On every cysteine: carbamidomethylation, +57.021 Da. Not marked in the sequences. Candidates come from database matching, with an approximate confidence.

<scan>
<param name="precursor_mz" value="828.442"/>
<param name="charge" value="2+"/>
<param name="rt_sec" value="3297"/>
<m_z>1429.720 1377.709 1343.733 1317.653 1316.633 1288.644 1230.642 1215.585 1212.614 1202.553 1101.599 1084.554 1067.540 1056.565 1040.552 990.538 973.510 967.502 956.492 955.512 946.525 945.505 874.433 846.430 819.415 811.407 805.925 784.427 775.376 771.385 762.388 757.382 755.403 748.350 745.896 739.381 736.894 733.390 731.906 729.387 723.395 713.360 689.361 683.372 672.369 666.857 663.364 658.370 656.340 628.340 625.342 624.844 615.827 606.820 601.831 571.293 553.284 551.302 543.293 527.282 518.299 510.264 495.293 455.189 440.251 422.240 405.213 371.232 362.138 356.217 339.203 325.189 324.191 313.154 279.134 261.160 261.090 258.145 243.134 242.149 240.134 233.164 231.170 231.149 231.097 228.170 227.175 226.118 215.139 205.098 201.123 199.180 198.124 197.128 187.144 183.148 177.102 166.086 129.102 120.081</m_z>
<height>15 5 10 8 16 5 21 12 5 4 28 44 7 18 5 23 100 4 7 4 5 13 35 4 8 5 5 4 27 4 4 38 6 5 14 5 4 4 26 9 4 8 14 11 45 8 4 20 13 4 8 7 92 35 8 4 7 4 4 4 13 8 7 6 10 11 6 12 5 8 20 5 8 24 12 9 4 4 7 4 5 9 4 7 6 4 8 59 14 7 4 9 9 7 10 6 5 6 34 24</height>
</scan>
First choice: GFIERGDVVKEIFF (confidence 0.99)
Mods: none
Calculated mass: 1654.8719 Da
Backbone bonds with an ion: 9 of 13
Protein: Cold shock domain-containing protein E1 (CSDE1, O75534)
Protein positions: 198-211
Species: Homo sapiens
Measured neutral mass: 1654.869 Da
Order not fixed by the main ion series: G1-F2, I3-R5, G6-D7
Fragment ions: 166.086 = y1, 313.154 = y2, 683.372 = y5, 527.282 = y9(2+), 205.098 = b2, 775.376 = b7, 874.433 = b8, 973.510 = b9, 1101.599 = b10, 551.302 = b10(2+), 1230.642 = b11, 615.827 = b11(2+), 1343.733 = b12, 672.369 = b12(2+), 745.896 = b13(2+), 955.512 = b9-H2O, 956.492 = b9-NH3, 1212.614 = b11-H2O, 606.820 = b11-H2O(2+), 663.364 = b12-H2O(2+), 736.894 = b13-H2O(2+), 177.102 = a2, 215.139 = int IE-CO, 228.170 = int VK, 233.164 = int FI-CO, 240.134 = int KE-H2O, 243.134 = int IE, 258.145 = int KE, 261.160 = int FI, 518.299 = int KEIF, 120.081 = imm(F)

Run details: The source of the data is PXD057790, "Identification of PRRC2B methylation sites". Species of origin: Homo sapiens. Sample conditions: strain: HEK 293T; extract: chymotrypsin digest. Cleavage enzyme: chymotrypsin. Fragmentation: HCD; instrument: Q Exactive.